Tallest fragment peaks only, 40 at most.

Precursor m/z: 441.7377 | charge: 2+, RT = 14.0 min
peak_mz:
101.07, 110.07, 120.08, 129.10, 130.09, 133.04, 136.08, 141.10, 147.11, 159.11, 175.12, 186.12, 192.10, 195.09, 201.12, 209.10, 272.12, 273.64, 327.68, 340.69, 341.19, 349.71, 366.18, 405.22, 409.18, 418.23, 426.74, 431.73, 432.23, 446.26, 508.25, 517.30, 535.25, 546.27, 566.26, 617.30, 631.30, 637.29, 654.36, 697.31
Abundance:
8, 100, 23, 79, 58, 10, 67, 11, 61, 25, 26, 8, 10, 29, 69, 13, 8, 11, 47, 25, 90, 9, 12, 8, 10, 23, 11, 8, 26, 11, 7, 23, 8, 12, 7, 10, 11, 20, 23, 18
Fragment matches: 147.11 y1 | 446.26 y4 | 517.30 y5 | 654.36 y6 | 327.68 y6++ | 366.18 b3 | 566.26 b5 | 637.29 b6 | 129.10 y1-H2O | 130.09 y1-NH3 | 201.12 a2 | 209.10 internal HA | 272.12 internal AEA | 409.18 internal HAEA | 110.07 Imm-H
Call: DIHAEAVK
Confidence: confident
Mods: none; Chemical formula: C38H63N11O13; Mass error: +0.2 ppm; Backbone bonds with an ion: 6 of 7; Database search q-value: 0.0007; Observed mass: 881.461 Da

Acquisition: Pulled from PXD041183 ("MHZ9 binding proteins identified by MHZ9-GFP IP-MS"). The specimen is from Oryza sativa. Sample details: material: etiolated seedlings; treatment: ethylene; dose: 10 μL/L; time: 8 h ethylene, 2-day-old seedlings; extract: GFP-Trap immunoprecipitation. Enzymatic digestion was performed using trypsin. The instrument used was Q Exactive.